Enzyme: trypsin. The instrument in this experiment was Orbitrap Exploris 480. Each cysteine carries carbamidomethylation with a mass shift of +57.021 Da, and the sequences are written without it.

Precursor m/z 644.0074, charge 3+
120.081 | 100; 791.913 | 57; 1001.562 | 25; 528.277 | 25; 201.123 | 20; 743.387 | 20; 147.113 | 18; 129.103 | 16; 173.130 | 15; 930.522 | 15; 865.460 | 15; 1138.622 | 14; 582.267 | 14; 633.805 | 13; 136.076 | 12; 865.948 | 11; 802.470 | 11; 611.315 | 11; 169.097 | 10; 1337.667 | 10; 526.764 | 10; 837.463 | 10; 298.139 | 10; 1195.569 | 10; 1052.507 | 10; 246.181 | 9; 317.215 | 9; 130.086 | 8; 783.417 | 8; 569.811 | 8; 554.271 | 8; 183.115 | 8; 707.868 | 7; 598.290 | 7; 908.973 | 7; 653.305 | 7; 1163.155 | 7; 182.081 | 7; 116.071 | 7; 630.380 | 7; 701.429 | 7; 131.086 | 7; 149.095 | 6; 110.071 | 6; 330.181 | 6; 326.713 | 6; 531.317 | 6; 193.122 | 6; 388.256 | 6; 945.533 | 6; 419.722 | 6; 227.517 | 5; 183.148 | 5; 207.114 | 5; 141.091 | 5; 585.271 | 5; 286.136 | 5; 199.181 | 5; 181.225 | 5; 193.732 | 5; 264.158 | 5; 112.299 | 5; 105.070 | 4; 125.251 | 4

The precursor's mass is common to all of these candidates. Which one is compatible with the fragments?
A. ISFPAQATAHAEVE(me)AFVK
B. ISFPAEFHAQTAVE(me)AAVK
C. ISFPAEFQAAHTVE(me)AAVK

Choice B, ISFPAEFHAQTAVE(me)AAVK. The counts of b and y ions that match are 8 for A, 18 for B and 14 for C.

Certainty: good
Fragment ions: 147.11 (y1), 246.18 (y2), 317.22 (y3), 388.26 (y4), 531.32 (y5), 630.38 (y6), 701.43 (y7), 802.47 (y8), 930.52 (y9), 1001.56 (y10), 1138.62 (y11), 569.81 (y11²⁺), 707.87 (y13²⁺), 743.39 (y14²⁺), 791.91 (y15²⁺), 528.28 (y15³⁺), 865.46 (y16²⁺), 908.97 (y17²⁺), 201.12 (b2), 129.10 (y1-H2O), 130.09 (y1-NH3), 783.42 (y15-NH3²⁺), 183.12 (b2-H2O), 330.18 (b3-H2O), 173.13 (a2), 169.10 (int PA), 298.14 (int PAE), 582.27 (int PAEFH), 653.31 (int PAEFHA), 110.07 (H immonium), 120.08 (F immonium)